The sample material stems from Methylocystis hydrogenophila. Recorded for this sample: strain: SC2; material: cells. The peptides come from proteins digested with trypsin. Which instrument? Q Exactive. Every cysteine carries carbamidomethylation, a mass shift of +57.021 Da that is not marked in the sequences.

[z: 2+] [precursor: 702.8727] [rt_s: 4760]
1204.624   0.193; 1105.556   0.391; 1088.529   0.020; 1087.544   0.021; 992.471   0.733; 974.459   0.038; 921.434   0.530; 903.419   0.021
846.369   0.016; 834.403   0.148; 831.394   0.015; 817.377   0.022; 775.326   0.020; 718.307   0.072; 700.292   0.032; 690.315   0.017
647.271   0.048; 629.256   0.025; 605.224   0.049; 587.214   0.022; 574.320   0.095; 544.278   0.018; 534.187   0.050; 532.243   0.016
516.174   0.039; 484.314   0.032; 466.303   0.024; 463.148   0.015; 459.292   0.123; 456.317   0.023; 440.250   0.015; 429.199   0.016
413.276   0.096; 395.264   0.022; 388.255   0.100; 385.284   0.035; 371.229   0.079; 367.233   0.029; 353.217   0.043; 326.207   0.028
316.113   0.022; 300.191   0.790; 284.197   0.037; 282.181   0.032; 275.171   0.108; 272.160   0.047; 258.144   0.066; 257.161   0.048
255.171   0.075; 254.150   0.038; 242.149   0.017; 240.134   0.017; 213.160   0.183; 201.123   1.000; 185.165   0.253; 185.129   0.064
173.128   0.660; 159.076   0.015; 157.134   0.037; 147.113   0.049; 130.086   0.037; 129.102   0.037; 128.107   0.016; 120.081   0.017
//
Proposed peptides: {"SIVIASMEDALQK": "high, 99%"}
Precursor error: -1.5 ppm | Matched intensity: 91% | Backbone bonds with an ion: 10 of 12 | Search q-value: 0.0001 | Protein match: Transcription termination/antitermination protein NusA (nusA, A0ABX6EI30) | Location: 26-38
Ions assigned: y1-H2O (129.102), y1-NH3 (130.086), y1 (147.113), int(IA-CO) (157.134), int(AS) (159.076), a2 (173.128), int(IA) (185.129), int(IV-CO) (185.165), b2 (201.123), int(IV) (213.160), int(LQ) (242.149), int(IAS-H2O) (254.150), y2-H2O (257.161), y2-NH3 (258.144), int(IAS) (272.160), y2 (275.171), b3-H2O (282.181), int(VIA) (284.197), b3 (300.191), int(EDA) (316.113), y3-NH3 (371.229), a4 (385.284), y3 (388.255), b4-H2O (395.264), b4 (413.276), int(EDAL) (429.199), a5 (456.317), y4 (459.292), int(SMED) (463.148), b5-H2O (466.303), b5 (484.314), y10-H2O(2+) (544.278), y5 (574.320), y7-NH3 (817.377), y7 (834.403), y8-H2O (903.419), y8 (921.434), y9-H2O (974.459), y9 (992.471), y10-H2O (1087.544), y10-NH3 (1088.529), y10 (1105.556), y11 (1204.624)